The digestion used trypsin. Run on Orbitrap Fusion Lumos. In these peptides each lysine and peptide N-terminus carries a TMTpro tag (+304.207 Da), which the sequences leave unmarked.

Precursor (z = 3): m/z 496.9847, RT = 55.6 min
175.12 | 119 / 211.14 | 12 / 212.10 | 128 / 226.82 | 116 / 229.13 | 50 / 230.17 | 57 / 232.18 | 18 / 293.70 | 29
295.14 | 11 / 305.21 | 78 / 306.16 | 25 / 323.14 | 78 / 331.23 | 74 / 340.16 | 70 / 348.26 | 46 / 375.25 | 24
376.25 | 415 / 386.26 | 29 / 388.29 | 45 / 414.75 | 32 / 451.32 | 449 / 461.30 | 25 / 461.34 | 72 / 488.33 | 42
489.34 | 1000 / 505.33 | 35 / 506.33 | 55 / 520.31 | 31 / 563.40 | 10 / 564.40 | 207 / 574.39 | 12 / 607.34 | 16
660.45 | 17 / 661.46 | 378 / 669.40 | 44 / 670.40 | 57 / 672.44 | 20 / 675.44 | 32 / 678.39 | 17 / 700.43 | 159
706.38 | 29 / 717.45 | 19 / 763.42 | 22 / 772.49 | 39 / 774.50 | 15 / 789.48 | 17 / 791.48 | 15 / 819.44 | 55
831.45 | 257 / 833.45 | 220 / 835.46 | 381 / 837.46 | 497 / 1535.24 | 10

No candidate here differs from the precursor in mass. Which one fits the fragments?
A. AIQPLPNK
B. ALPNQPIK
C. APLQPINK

B
Per candidate, the matched b and y ions number 3 for A, 7 for B and 2 for C.

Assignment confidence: 99%
Fragment matches: int. LP 211.14; int. PN 212.10; tag ion 305.21; y3++ 331.23; int. PNQ 340.16; a1 348.26; b1 376.25; y1 451.32; a2 461.34; b2 489.34; y2 564.40; y3 661.46; a4 672.44; b4 700.43; y4-NH3 772.49